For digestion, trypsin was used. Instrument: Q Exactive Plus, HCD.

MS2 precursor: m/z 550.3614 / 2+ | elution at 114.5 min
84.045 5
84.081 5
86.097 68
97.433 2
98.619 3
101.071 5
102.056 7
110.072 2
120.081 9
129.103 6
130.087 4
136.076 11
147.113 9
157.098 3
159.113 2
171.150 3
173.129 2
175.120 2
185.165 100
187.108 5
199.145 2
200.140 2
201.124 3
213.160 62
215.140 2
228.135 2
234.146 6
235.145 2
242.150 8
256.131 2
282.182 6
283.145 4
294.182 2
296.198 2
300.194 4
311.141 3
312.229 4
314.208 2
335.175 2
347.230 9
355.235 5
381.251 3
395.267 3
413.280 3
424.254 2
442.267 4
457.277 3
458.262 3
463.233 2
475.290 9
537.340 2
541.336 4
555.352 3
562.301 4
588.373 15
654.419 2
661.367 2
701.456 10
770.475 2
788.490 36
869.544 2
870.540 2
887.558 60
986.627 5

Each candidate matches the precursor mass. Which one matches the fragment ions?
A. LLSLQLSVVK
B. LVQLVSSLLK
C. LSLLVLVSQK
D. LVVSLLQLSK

The answer is LVVSLLQLSK, option D.

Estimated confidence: high, 99%
Marked peaks:
84.05,Imm-Q-NH3
84.08,Imm-K-NH3
86.10,Imm-L/I
101.07,Imm-Q
129.10,y1-H2O
130.09,y1-NH3
147.11,y1
159.11,internal VS-CO
171.15,internal VV-CO
173.13,internal SL-CO
185.17,a2
187.11,internal VS
199.15,internal VV
201.12,internal SL
213.16,b2
234.15,y2
242.15,internal LQ
282.18,internal VSL-H2O
296.20,internal SLL-H2O
300.19,internal VSL
312.23,b3
314.21,internal SLL
347.23,y3
355.24,internal LLQ
381.25,b4-H2O
413.28,internal VSLL
442.27,internal SLLQ
457.28,y4-H2O
458.26,y4-NH3
475.29,y4
588.37,y5
701.46,y6
770.48,y7-H2O
788.49,y7
869.54,y8-H2O
870.54,y8-NH3
887.56,y8
986.63,y9